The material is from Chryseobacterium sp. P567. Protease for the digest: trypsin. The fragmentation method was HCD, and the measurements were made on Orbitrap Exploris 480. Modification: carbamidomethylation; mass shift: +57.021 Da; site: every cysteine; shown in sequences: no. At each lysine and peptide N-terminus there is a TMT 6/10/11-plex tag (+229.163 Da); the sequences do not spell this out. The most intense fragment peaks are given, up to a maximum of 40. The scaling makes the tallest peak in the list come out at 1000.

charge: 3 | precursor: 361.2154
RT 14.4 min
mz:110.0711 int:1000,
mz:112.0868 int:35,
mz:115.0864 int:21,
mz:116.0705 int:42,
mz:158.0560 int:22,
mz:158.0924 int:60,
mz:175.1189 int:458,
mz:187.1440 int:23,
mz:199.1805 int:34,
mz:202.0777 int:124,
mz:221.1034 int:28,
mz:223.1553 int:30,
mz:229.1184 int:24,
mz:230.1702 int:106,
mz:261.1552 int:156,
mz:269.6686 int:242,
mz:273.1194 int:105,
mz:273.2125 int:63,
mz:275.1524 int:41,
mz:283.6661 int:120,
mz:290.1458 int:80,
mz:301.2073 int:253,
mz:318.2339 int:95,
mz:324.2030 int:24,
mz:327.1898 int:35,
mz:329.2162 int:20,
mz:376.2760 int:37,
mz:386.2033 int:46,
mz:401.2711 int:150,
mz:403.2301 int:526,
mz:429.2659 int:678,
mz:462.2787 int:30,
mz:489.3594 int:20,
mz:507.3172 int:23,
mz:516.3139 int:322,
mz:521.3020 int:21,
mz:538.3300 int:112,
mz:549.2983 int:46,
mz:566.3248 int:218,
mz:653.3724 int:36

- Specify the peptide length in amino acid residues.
  The peptide has 7 residues.

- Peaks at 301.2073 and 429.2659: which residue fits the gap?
  A residue mass of 128.0586, that of glutamine (Q), matches the observed gap of 128.0586.

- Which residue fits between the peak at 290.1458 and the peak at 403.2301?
  The two peaks differ by 113.0843; this matches leucine or isoleucine (L/I), residue mass 113.0841.

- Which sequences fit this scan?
  AQHILDR
Estimated confidence: 99%

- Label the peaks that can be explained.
  y(1) 175.1189; y(2) 290.1458; y(3) 403.2301; y(4) 516.3139; y(5) 653.3724; y(5) 2+ 327.1898; b(1) 301.2073; b(2) 429.2659; b(3) 566.3248; b(3) 2+ 283.6661; y(1)-NH3 158.0924; y(2)-NH3 273.1194; y(3)-NH3 386.2033; b(3)-NH3 549.2983; b(3)-NH3 2+ 275.1524; a(1) 273.2125; a(2) 401.2711; a(3) 538.3300; internal LD 229.1184; Imm-H 110.0711; Imm-R-NH3 112.0868; intact tag 230.1702

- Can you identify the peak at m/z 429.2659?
  The m/z 429.2659 peak is b(2), meaning the first 2 residues (AQ), charge 1+.

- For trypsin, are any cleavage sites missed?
  Zero.